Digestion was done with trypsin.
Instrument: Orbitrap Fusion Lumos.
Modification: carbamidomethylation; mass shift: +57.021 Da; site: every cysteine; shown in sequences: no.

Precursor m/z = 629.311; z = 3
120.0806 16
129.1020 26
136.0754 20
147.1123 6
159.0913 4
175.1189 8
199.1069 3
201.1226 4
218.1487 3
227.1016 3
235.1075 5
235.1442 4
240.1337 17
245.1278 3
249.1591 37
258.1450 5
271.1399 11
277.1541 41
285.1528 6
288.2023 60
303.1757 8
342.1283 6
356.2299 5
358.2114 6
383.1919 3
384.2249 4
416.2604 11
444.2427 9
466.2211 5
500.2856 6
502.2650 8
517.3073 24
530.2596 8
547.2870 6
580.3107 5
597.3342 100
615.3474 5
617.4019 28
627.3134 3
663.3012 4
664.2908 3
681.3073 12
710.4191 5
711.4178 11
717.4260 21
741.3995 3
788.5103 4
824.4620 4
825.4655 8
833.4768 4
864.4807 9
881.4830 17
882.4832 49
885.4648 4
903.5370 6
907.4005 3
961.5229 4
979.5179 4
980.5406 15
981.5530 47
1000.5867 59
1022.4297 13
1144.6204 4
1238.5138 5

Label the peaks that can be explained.
175.1189 is y1 +R; 303.1757 is y3 +GA; 416.2604 is y4 +L; 517.3073 is y5 +T; 717.4260 is y7 +SL; 864.4807 is y8 +F; 979.5179 is y9 +D; 466.2211 is b4; 681.3073 is b7 +GAS; 907.4005 is b9 +PE; 1022.4297 is b10 +D; 500.2856 is y5-NH3; 663.3012 is b7-H2O; 1238.5138 is b12-H2O; 120.0806 is Imm-F; 159.0913 is Imm-W

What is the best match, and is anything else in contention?
WAAHGASPEDFSLTLGAR (prob. 99%)

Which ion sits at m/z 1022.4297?
The peak at m/z 1022.4297 is b10: the first 10 residues (WAAHGASPED), charge 1+.